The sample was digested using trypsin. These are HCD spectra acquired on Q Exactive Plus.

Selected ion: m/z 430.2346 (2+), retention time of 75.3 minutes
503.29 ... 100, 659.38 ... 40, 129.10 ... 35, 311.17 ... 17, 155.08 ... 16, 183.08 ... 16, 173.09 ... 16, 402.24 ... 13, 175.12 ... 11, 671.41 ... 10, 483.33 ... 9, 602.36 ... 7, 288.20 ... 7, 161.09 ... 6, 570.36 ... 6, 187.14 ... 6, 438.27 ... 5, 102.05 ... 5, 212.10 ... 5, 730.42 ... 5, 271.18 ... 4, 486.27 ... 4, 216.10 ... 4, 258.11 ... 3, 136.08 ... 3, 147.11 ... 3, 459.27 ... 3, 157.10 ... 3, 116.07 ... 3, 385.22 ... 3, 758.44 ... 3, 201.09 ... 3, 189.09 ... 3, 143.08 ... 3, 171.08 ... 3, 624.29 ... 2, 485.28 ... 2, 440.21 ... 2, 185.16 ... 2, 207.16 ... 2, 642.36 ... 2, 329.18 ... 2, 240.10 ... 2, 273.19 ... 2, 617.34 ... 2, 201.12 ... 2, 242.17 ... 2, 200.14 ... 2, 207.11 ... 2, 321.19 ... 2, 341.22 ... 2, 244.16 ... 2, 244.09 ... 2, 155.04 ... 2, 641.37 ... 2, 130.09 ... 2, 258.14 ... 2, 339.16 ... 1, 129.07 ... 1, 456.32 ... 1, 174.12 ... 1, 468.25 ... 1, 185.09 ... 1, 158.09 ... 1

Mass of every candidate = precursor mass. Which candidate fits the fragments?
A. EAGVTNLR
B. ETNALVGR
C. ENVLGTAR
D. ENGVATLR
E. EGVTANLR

A, namely EAGVTNLR.

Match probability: 99%
Fragment assignments:
m/z 102.05: a1
m/z 129.07: int. AG
m/z 129.10: int. GV-CO
m/z 157.10: int. GV
m/z 158.09: y1-NH3
m/z 173.09: a2
m/z 175.12: y1
m/z 183.08: b2-H2O
m/z 201.09: b2
m/z 201.12: int. VT
m/z 216.10: int. TN
m/z 240.10: b3-H2O
m/z 258.11: b3
m/z 258.14: int. GVT
m/z 271.18: y2-NH3
m/z 288.20: y2
m/z 311.17: int. TNL-H2O
m/z 321.19: y6-H2O^2
m/z 329.18: int. TNL
m/z 339.16: b4-H2O
m/z 385.22: y3-NH3
m/z 402.24: y3
m/z 440.21: b5-H2O
m/z 485.28: y4-H2O
m/z 486.27: y4-NH3
m/z 503.29: y4
m/z 602.36: y5
m/z 641.37: y6-H2O
m/z 642.36: y6-NH3
m/z 659.38: y6
m/z 730.42: y7